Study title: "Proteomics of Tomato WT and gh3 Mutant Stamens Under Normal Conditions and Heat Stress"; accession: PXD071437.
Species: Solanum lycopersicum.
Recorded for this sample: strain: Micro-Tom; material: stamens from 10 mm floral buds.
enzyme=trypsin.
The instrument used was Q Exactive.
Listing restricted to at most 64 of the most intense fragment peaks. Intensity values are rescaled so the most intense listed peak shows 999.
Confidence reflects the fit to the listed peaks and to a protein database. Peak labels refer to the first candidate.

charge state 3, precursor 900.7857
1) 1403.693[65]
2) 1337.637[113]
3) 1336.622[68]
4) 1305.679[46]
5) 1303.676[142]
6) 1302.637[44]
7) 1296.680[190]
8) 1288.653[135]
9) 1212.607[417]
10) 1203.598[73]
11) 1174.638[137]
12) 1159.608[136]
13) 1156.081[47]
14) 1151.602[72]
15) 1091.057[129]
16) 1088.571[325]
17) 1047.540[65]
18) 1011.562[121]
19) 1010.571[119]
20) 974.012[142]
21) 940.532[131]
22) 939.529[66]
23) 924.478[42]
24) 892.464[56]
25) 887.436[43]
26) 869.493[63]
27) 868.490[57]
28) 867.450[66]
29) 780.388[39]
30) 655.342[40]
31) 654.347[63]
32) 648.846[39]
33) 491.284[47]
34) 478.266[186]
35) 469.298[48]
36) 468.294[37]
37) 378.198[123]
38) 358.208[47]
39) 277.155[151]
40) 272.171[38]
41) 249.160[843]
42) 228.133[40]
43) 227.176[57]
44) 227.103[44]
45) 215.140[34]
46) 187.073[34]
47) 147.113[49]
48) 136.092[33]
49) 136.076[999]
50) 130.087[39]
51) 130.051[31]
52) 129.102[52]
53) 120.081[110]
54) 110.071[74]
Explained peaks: Imm-Y 136.076; a2 249.160; y23²⁺ 1212.607; y10 1088.571; y12 1296.680; b2 277.155; y18²⁺ 974.012; y11 1159.608; y20²⁺ 1091.057; y4 378.198; Imm-F 120.081; Imm-H 110.071; y23-H2O²⁺ 1203.598; y19²⁺ 1047.540; y6 654.347; y1-H2O 129.102; y1 147.113; y5 491.284; LGG internal 228.133; y1-NH3 130.087; y12²⁺ 648.846; GE internal 187.073; TL internal 215.140
Match: YLGGESFTLADLHHAPSLHYLSGSK (strong, 90%)
PTMs: none
Molecular formula: C123H182N32O37
Theoretical neutral mass: 2699.3344 Da
Matched intensity: 65%
Backbone bonds with an ion: 11 of 24
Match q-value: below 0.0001
Protein match: glutathione transferase (A0A3Q7GRY0)
Location: 156-180
Neutral mass: 2699.335 Da